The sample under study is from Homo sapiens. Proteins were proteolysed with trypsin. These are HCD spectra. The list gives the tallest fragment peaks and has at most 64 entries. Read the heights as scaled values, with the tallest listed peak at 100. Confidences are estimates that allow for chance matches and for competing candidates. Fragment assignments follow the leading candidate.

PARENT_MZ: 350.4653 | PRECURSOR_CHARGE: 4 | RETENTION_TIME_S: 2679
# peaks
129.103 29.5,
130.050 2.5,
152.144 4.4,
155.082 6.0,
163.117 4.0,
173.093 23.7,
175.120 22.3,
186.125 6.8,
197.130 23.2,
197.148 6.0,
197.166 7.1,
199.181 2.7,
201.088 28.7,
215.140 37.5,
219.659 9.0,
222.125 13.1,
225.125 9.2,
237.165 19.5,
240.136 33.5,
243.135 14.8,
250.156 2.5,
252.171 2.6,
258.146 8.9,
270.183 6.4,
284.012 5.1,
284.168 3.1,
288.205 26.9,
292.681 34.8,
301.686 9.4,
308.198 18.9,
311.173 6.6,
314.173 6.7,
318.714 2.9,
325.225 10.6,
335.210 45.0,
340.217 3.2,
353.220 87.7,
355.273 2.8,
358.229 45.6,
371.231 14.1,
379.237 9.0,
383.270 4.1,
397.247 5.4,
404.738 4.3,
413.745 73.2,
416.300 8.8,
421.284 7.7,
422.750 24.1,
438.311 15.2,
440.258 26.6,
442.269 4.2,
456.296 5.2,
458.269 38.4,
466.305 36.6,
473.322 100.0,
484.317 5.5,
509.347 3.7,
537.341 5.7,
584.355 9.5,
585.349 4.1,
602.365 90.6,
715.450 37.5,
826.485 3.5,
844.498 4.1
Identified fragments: 175.12 = y1 +R; 288.21 = y2 +L; 416.30 = y3 +K; 473.32 = y4 +G; 237.17 = y4++; 602.37 = y5 +E; 301.69 = y5++; 715.45 = y6 +L; 358.23 = y6++; 844.50 = y7 +E; 422.75 = y7++; 458.27 = y8++ +A; 258.15 = b2 +EK; 371.23 = b3 +L; 484.32 = b4 +L; 456.30 = y4-NH3; 584.36 = y5-H2O; 292.68 = y5-H2O++; 826.49 = y7-H2O; 413.75 = y7-H2O++; 240.14 = b2-H2O; 353.22 = b3-H2O; 466.31 = b4-H2O; 537.34 = b5-H2O; 173.09 = int AE-CO; 186.13 = int GK; 201.09 = int AE; 215.14 = int EL-CO; 225.13 = int EL-H2O; 243.14 = int EL; 314.17 = int LAE; 355.27 = int KLL
Peptide: EKLLAELEGKLR
Chance of being right: 99%
Modifications: none
Chemical formula: C62H111N17O19
Matched intensity: 75%
Bonds covered: 10 of 11
From protein: TNF receptor-associated factor 1 (TRAF1, Q13077)
Observed mass: 1397.832 Da